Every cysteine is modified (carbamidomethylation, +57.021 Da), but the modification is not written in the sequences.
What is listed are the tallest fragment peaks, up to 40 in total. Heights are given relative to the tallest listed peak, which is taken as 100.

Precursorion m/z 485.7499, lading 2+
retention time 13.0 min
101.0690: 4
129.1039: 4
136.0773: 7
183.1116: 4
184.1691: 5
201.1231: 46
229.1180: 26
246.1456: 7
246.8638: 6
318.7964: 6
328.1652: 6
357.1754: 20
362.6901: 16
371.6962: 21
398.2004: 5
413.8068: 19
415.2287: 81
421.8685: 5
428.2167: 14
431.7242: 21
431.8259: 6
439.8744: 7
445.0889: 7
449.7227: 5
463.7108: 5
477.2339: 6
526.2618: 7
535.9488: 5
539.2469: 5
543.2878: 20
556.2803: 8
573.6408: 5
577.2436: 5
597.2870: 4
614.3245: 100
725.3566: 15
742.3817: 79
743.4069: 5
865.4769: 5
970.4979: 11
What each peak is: 201.1231 is a2; 229.1180 is b2; 357.1754 is b3; 371.6962 is y7^2; 398.2004 is y4-NH3; 415.2287 is y4; 428.2167 is b4; 477.2339 is precursor-NH3^2; 526.2618 is y5-NH3; 539.2469 is b5-NH3; 543.2878 is y5; 614.3245 is y6; 725.3566 is y7-NH3; 742.3817 is y7; 970.4979 is precursor
Match: DLQAQPGNK [99%]
Mods: none
Calculated mass: 969.4880 Da
Precursor mass error: -2.8 ppm
Intensity explained: 72%
Cleavages seen: 4 of 8
Measured neutral mass: 969.485 Da
Order taken from the database: D1-L2, P6-K9

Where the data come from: Species sampled: Actinidia chinensis. Sample details: material: extracellular vesicles from pollen; treatment: germinated pollen; medium: germination medium (10% sucrose, boric acid, calcium nitrate). Protein cleavage by trypsin. Instrument for these spectra: TripleTOF 6600.